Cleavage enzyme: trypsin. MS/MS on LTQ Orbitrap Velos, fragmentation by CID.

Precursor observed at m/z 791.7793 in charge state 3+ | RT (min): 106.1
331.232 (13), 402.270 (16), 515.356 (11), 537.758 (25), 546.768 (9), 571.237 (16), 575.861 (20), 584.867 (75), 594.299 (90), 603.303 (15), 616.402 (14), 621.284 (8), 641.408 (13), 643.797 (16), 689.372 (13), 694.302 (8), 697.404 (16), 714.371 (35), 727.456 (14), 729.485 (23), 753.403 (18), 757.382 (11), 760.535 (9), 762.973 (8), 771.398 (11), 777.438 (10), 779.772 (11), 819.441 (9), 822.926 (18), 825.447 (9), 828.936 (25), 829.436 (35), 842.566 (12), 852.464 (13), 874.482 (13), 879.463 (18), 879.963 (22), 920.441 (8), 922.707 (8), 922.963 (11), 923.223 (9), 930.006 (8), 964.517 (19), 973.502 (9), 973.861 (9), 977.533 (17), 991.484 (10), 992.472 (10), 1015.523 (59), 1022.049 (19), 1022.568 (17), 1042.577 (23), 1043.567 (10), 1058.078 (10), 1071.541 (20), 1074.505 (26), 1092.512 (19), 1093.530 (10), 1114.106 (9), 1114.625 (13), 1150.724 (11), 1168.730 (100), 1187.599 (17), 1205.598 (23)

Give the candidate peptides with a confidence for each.
ISVEFSGEAATLPTQIITIAALK - firm

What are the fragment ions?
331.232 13 y3
402.270 16 y4
515.356 11 y5
537.758 25 unknown
546.768 9 unknown
571.237 16 unknown
575.861 20 y11-18^2+
584.867 75 y11^2+
594.299 90 unknown
603.303 15 unknown
616.402 14 y6
621.284 8 unknown
641.408 13 y12^2+
643.797 16 unknown
689.372 13 unknown
694.302 8 unknown
697.404 16 unknown
714.371 35 unknown
727.456 14 y14^2+
729.485 23 y7
753.403 18 unknown
757.382 11 unknown
760.535 9 unknown
762.973 8 y15^2+
771.398 11 unknown
777.438 10 unknown
779.772 11 unknown
819.441 9 unknown
822.926 18 unknown
825.447 9 unknown
828.936 25 unknown
829.436 35 unknown
842.566 12 y8
852.464 13 unknown
874.482 13 unknown
879.463 18 unknown
879.963 22 unknown
920.441 8 b9
922.707 8 unknown
922.963 11 unknown
923.223 9 unknown
930.006 8 unknown
964.517 19 unknown
973.502 9 unknown
973.861 9 unknown
977.533 17 unknown
991.484 10 b10
992.472 10 unknown
1015.523 59 unknown
1022.049 19 unknown
1022.568 17 unknown
1042.577 23 unknown
1043.567 10 unknown
1058.078 10 unknown
1071.541 20 unknown
1074.505 26 b11-18
1092.512 19 b11
1093.530 10 unknown
1114.106 9 unknown
1114.625 13 unknown
1150.724 11 y11-18
1168.730 100 y11
1187.599 17 b12-18
1205.598 23 b12

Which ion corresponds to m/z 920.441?
Identity of m/z 920.441: b9 - the first 9 residues (ISVEFSGEA), charge 1+.

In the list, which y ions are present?
y3, y4, y5, y6, y7, y8, y11, y12, y14 and y15.

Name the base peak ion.
m/z 1168.730: y11, the last 11 residues (PTQIITIAALK), charge 1+.